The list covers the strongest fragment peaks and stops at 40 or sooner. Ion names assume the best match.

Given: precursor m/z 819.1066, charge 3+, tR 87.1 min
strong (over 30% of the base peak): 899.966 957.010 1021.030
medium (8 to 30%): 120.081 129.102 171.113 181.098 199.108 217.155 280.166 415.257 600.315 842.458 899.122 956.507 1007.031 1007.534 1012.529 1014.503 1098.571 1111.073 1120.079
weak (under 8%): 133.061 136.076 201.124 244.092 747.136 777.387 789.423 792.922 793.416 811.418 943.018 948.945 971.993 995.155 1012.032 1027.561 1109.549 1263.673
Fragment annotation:
120.081,imm. F
171.113,AV internal
181.098,PT-H2O internal
199.108,PT internal
201.124,TV internal
217.155,y2
415.257,y4
792.922,b15²⁺
842.458,b16²⁺
899.966,b17²⁺
956.507,b18²⁺
957.010,b18²⁺ 13C
1012.032,b19-H2O²⁺
1012.529,b19-H2O²⁺ 13C
1014.503,b10
1021.030,b19²⁺
1111.073,b21-H2O²⁺
1120.079,b21²⁺
Peptide candidates:
  FSETGAGKHVPRAVFVDLEPTVV (prob. 0.90)
Modified residues: none | Formula: C112H175N29O33 | Calculated mass: 2454.2907 Da | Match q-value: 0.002 | Specificity: one end was not made by the enzyme

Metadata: The origin of the sample is Trichoplusia ni. Conditions of this sample: strain: High Five cells; material: purified recombinant human UBR4/KCMF1/CALM1 complex with copurified insect proteins; extract: HisTrap affinity and size-exclusion purification. The proteins underwent Asp-N digestion. The peptide ions were fragmented by HCD; the mass spectrometer was Orbitrap Exploris 480.